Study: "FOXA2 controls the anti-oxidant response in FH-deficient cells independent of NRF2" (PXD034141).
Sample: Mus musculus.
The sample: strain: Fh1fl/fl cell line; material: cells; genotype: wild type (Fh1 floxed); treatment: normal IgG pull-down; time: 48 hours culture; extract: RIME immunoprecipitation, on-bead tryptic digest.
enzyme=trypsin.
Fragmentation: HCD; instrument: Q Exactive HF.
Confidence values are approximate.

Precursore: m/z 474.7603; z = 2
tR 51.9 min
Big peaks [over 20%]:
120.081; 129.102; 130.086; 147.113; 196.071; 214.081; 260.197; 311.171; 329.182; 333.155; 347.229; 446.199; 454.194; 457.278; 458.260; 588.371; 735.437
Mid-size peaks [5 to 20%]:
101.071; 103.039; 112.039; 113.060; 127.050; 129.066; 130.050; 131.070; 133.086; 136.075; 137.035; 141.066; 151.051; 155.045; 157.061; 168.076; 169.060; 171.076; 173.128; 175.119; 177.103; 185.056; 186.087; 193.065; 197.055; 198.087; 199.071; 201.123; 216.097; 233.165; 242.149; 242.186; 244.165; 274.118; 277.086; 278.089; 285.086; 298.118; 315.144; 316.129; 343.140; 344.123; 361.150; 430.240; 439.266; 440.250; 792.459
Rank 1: [+42.0106]-NGFIQSLK
ID confidence: 0.80
Marked peaks: 147.113 = y1, 260.197 = y2, 347.229 = y3, 588.371 = y5, 735.437 = y6, 792.459 = y7, 157.061 = b1, 214.081 = b2, 361.150 = b3, 129.102 = y1-H2O, 130.086 = y1-NH3, 242.186 = y2-H2O, 457.278 = y4-H2O, 458.260 = y4-NH3, 196.071 = b2-H2O, 197.055 = b2-NH3, 343.140 = b3-H2O, 344.123 = b3-NH3, 129.066 = a1, 186.087 = a2, 333.155 = a3, 173.128 = internal SL-CO, 198.087 = internal QS-H2O, 201.123 = internal SL, 216.097 = internal QS, 242.149 = internal IQ, 311.171 = internal IQS-H2O, 329.182 = internal IQS, 101.071 = immonium Q, 120.081 = immonium F